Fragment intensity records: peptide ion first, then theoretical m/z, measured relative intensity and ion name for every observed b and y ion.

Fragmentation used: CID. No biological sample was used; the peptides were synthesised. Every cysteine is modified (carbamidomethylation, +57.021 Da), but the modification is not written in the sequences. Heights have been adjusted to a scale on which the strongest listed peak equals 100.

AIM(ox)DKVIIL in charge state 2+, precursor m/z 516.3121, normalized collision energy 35
185.128/5% [b2+]
245.186/32% [y2+]
288.147/1% [b5++]
293.220/1% [y5++]
332.164/4% [b3+]
337.681/1% [b6++]
358.270/4% [y3+]
394.223/17% [b7++]
424.252/12% [y7++]
447.191/2% [b4+]
450.765/82% [b8++]
457.338/3% [y4+]
480.794/1% [y8++]
575.286/4% [b5+]
585.433/1% [y5+]
674.354/10% [b6+]
700.460/7% [y6+]
787.438/100% [b7+]
847.496/20% [y7+]
900.522/57% [b8+]

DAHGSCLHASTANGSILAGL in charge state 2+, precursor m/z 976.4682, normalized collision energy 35
324.130/1% [b3+]
373.245/2% [y4+]
381.152/1% [b4+]
468.184/1% [b5+]
486.329/2% [y5+]
518.717/1% [b10++]
569.241/1% [b11++]
573.361/1% [y6+]
604.759/1% [b12++]
606.323/1% [y13++]
628.214/1% [b6+]
630.382/1% [y7+]
661.781/3% [b13++]
690.292/5% [b14++]
733.807/16% [b15++]
741.298/4% [b7+]
744.425/4% [y8+]
786.396/1% [y16++]
790.350/30% [b16++]
814.907/1% [y17++]
815.462/4% [y9+]
846.892/65% [b17++]
878.357/7% [b8+]
882.410/100% [b18++]
883.436/15% [y18++]
910.921/33% [b19++]
916.510/3% [y10+]
918.955/6% [y19++]
949.394/10% [b9+]
1003.542/2% [y11+]
1036.427/5% [b10+]
1074.579/5% [y12+]
1137.474/3% [b11+]
1208.511/8% [b12+]
1211.638/5% [y13+]
1322.554/7% [b13+]
1324.722/2% [y14+]
1379.576/3% [b14+]
1466.608/3% [b15+]
1484.753/1% [y15+]
1571.785/1% [y16+]
1579.692/8% [b16+]
1628.806/4% [y17+]
1692.776/1% [b17+]
1763.813/1% [b18+]
1765.865/1% [y18+]

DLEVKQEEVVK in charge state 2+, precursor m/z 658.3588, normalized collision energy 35
229.118/27% [b2+]
246.181/12% [y2+]
293.166/1% [b5++]
302.171/1% [y5++]
345.250/16% [y3+]
357.195/2% [b6++]
358.161/47% [b3+]
366.200/1% [y6++]
421.716/3% [b7++]
430.248/11% [y7++]
457.229/18% [b4+]
474.292/21% [y4+]
486.238/6% [b8++]
535.772/35% [b9++]
585.306/8% [b10++]
585.324/8% [b5+]
603.335/21% [y5+]
713.383/44% [b6+]
731.393/77% [y6+]
842.425/17% [b7+]
859.488/100% [y7+]
958.557/61% [y8+]
971.468/22% [b8+]
1070.536/28% [b9+]
1087.599/19% [y9+]
1169.605/26% [b10+]
1200.683/1% [y10+]

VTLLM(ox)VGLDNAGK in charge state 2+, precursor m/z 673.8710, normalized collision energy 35
201.123/2% [b2+]
204.134/4% [y2+]
275.171/9% [y3+]
309.166/1% [y6++]
314.207/8% [b3+]
387.211/1% [y8++]
389.214/26% [y4+]
427.292/14% [b4+]
460.729/10% [y9++]
504.241/52% [y5+]
517.271/12% [y10++]
573.813/100% [y11++]
574.327/100% [b5+]
617.325/25% [y6+]
624.337/19% [y12++]
674.347/1% [y7+]
730.417/13% [b7+]
773.415/73% [y8+]
843.501/16% [b8+]
920.451/89% [y9+]
958.528/12% [b9+]
1033.535/39% [y10+]
1072.571/6% [b10+]
1143.608/15% [b11+]
1146.619/20% [y11+]
1200.629/6% [b12+]
1247.666/1% [y12+]

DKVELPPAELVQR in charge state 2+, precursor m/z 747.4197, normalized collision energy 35
244.129/2% [b2+]
303.178/1% [y2+]
343.198/3% [b3+]
358.208/1% [y6++]
390.219/1% [b7++]
402.246/1% [y3+]
406.735/1% [y7++]
455.261/3% [y8++]
472.240/3% [b4+]
490.258/1% [b9++]
511.803/1% [y9++]
515.330/2% [y4+]
546.800/1% [b10++]
576.325/1% [y10++]
585.324/28% [b5+]
596.335/1% [b11++]
625.859/1% [y11++]
644.373/1% [y5+]
660.364/1% [b12++]
682.377/2% [b6+]
689.906/6% [y12++]
715.410/2% [y6+]
779.430/1% [b7+]
812.462/5% [y7+]
850.467/1% [b8+]
909.515/100% [y8+]
979.509/1% [b9+]
1022.599/10% [y9+]
1092.594/1% [b10+]
1151.642/10% [y10+]
1191.662/1% [b11+]
1250.710/6% [y11+]
1319.721/1% [b12+]

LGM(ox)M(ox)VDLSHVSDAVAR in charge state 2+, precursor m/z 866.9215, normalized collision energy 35
246.156/2% [y2+]
318.148/3% [b3+]
345.224/7% [y3+]
416.262/70% [y4+]
465.184/5% [b4+]
471.244/4% [y9++]
508.731/3% [b9++]
527.786/2% [y10++]
531.289/14% [y5+]
558.265/2% [b10++]
564.252/10% [b5+]
585.299/7% [y11++]
601.781/5% [b11++]
618.321/74% [y6+]
659.294/2% [b12++]
679.279/23% [b6+]
694.813/6% [b13++]
708.351/16% [y13++]
717.389/50% [y7+]
744.347/5% [b14++]
779.866/9% [b15++]
781.869/39% [y14++]
792.363/23% [b7+]
810.379/24% [y15++]
854.448/64% [y8+]
879.395/3% [b8+]
941.480/100% [y9+]
1016.454/16% [b9+]
1054.564/73% [y10+]
1115.522/38% [b10+]
1169.591/82% [y11+]
1202.554/8% [b11+]
1268.659/21% [y12+]
1317.581/51% [b12+]
1388.618/6% [b13+]
1415.695/5% [y13+]
1487.687/14% [b14+]
1558.724/8% [b15+]
1619.752/1% [y15+]

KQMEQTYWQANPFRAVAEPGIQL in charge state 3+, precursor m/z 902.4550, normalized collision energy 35
257.161/1% [b2+]
259.126/1% [b4++]
260.160/1% [y2+]
323.155/1% [b5++]
373.245/1% [y3+]
430.266/1% [y4+]
455.210/1% [b7++]
517.244/1% [b4+]
527.306/24% [y10++]
527.319/24% [y5+]
548.250/1% [b8++]
612.279/1% [b9++]
645.302/1% [b5+]
647.798/1% [b10++]
649.367/1% [y12++]
656.361/4% [y6+]
704.819/1% [b11++]
706.388/1% [y13++]
727.398/3% [y7+]
746.350/1% [b6+]
753.346/1% [b12++]
805.936/1% [y15++]
826.467/2% [y8+]
909.413/1% [b7+]
940.449/2% [b15++]
980.507/1% [y17++]
989.983/15% [b16++]
1025.502/25% [b17++]
1053.605/1% [y10+]
1090.023/100% [b18++]
1095.061/1% [y19++]
1095.493/1% [b8+]
1138.549/1% [b19++]
1159.582/1% [y20++]
1167.060/6% [b20++]
1200.674/1% [y11+]
1223.551/27% [b9+]
1223.602/27% [b21++]
1225.102/5% [y21++]
1287.632/1% [b22++]
1289.131/1% [y22++]
1294.589/1% [b10+]
1297.726/1% [y12+]
1408.631/1% [b11+]
1411.769/1% [y13+]
1505.684/1% [b12+]

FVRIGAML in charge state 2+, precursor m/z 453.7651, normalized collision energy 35
132.102/12% [y1+]
247.144/14% [b2+]
263.142/18% [y2+]
287.179/1% [b5++]
334.180/5% [y3+]
380.231/5% [y7++]
388.218/83% [b7++]
391.201/5% [y4+]
403.245/31% [b3+]
504.285/24% [y5+]
516.329/14% [b4+]
573.351/11% [b5+]
644.388/37% [b6+]
660.386/56% [y6+]
759.455/5% [y7+]
775.428/100% [b7+]

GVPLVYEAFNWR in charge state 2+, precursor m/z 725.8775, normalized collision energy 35
254.150/1% [b3+]
361.198/5% [y2+]
367.234/2% [b4+]
466.302/8% [b5+]
475.241/8% [y3+]
493.230/1% [y7++]
599.306/1% [y9++]
622.310/9% [y4+]
629.366/4% [b6+]
647.833/100% [y10++]
693.347/8% [y5+]
697.367/43% [y11++]
758.408/3% [b7+]
822.389/5% [y6+]
829.445/6% [b8+]
976.514/5% [b9+]
985.453/16% [y7+]
1084.521/4% [y8+]
1090.557/3% [b10+]
1197.605/1% [y9+]
1276.636/2% [b11+]
1294.658/1% [y10+]

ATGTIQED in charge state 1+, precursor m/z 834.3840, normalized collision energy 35
263.087/1% [y2+]
331.161/4% [b4+]
391.146/75% [y3+]
444.245/28% [b5+]
504.230/21% [y4+]
572.304/67% [b6+]
605.278/9% [y5+]
662.299/30% [y6+]
701.346/100% [b7+]
763.347/17% [y7+]

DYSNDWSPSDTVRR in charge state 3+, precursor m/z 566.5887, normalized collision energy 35
175.119/1% [y1+]
266.172/1% [y4++]
279.098/9% [b2+]
331.220/1% [y2+]
366.130/2% [b3+]
367.201/1% [y6++]
415.728/5% [y7++]
430.288/1% [y3+]
459.244/12% [y8++]
480.173/1% [b4+]
531.336/2% [y4+]
552.283/16% [y9++]
595.199/2% [b5+]
609.797/9% [y10++]
646.363/1% [y5+]
666.818/16% [y11++]
710.334/100% [y12++]
733.395/1% [y6+]
762.323/1% [b13++]
781.279/1% [b6+]
791.866/1% [y13++]
830.448/1% [y7+]
868.311/1% [b7+]
917.480/1% [y8+]
965.364/1% [b8+]
1167.422/1% [b10+]

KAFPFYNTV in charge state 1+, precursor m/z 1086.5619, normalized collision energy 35
333.177/1% [y3+]
347.208/2% [b3+]
444.261/3% [b4+]
496.240/3% [y4+]
591.329/12% [b5+]
643.309/1% [y5+]
740.361/100% [y6+]
754.392/43% [b6+]
868.435/25% [b7+]
887.430/62% [y7+]
958.467/6% [y8+]
969.483/34% [b8+]